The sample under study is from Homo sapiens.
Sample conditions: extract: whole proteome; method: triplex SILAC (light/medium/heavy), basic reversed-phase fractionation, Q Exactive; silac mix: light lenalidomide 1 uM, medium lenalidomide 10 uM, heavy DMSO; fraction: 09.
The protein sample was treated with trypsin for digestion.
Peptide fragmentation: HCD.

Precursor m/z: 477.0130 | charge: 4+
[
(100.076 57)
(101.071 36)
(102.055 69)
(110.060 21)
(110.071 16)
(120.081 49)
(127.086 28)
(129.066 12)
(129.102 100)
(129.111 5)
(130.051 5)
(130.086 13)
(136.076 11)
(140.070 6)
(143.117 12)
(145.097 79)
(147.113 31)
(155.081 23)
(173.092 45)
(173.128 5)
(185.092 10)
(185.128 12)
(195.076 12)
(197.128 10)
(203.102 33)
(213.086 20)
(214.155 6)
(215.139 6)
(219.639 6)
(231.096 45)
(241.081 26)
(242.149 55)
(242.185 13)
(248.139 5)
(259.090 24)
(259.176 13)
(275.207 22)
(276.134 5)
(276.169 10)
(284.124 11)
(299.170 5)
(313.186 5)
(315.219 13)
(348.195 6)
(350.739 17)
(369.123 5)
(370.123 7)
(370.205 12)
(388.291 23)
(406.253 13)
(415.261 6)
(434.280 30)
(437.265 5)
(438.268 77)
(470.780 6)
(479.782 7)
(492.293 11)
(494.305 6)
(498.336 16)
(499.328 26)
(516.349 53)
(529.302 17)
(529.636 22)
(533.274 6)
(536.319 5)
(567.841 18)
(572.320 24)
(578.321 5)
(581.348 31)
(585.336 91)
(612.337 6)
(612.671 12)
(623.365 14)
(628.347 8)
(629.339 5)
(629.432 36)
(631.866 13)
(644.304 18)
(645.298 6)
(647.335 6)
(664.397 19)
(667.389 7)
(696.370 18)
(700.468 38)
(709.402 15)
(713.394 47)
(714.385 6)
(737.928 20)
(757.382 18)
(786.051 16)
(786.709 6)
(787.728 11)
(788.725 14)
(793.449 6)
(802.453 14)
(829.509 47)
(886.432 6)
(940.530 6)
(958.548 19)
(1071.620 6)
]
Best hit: ATEEFKQLEEAIQLKK (confident, 99%)
Precursor mass error: -1.4 ppm
Bond coverage: 13 of 15
Protein match: Centriolin (CNTRL, Q7Z7A1)
Position in protein: 470-485
Taxon: Homo sapiens
Neutral mass: 1904.023 Da
Residues whose order the peaks leave open: A1-T2, K6-Q7
Peaks accounted for: imm(Q) = 101.071, imm(E) = 102.055, imm(F) = 120.081, y1-H2O = 129.102, y1-NH3 = 130.086, a2 = 145.097, y1 = 147.113, b2-H2O = 155.081, b2 = 173.092, y2 = 275.207, b3-H2O = 284.124, internal AIQ = 313.186, y5++ = 315.219, y6++ = 350.739, y3 = 388.291, y7-H2O++ = 406.253, y7++ = 415.261, y8-H2O++ = 470.780, y8++ = 479.782, y12+++ = 492.293, y4-H2O = 498.336, y4-NH3 = 499.328, y4 = 516.349, internal EFKQ = 533.274, y9++ = 536.319, y14+++ = 578.321, y5 = 629.432, y11++ = 664.397, y6 = 700.468, y12++ = 737.928, y13-H2O++ = 793.449, y13++ = 802.453, y7 = 829.509, y8-H2O = 940.530, y8 = 958.548